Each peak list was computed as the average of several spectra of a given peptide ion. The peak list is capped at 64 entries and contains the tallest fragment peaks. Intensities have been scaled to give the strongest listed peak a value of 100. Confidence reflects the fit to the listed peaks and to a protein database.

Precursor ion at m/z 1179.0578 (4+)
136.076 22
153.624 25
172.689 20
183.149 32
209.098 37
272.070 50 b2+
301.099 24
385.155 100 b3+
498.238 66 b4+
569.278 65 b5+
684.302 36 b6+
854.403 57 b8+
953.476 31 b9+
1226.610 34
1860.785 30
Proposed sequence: C(+39.99)QLLADLGVAMLEQPLPAQDDAALEN(+0.98)FIHPLPIC(+57.02)ADESC(+57.02)HTR
Probability: 60%
Next best: something unlisted, 40%

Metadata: Species of origin: Escherichia coli. The data were collected using HCD fragmentation.